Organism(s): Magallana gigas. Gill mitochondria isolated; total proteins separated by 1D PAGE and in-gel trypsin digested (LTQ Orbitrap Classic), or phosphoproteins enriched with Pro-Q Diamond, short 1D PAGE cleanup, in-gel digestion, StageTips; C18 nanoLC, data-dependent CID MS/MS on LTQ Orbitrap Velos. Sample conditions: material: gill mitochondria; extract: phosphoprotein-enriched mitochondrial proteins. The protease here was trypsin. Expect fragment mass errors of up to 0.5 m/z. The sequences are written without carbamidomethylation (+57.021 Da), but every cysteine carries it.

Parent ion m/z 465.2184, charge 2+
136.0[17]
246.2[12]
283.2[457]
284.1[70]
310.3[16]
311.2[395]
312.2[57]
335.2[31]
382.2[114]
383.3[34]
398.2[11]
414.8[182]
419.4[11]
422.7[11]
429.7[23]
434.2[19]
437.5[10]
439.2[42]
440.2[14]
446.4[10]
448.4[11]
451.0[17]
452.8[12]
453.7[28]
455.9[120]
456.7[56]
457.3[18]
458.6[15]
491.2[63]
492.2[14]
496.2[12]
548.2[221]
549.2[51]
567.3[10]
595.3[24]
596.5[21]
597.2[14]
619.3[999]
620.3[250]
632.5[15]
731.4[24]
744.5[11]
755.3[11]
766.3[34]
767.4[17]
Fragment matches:
335.2 y(2) +CR
491.2 y(4) +GV
548.2 y(5) +G
619.3 y(6) +A
766.3 y(7) +F
311.2 b(2) +YF
382.2 b(3) +A
439.2 b(4) +G
595.3 b(6) +GV
283.2 a(2)
455.9 precursor-H2O++
383.3 b(3) M+1
440.2 b(4) M+1
492.2 y(4) M+1
549.2 y(5) M+1
620.3 y(6) M+1
767.4 y(7) M+1
Candidates:
1) YFAGGVCR - 99%
Monoisotopic mass: 928.4225 Da | Bond coverage: 5 of 7 | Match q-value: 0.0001 | Neutral mass: 928.422 Da | Order taken from the database: G5-V6, C7-R8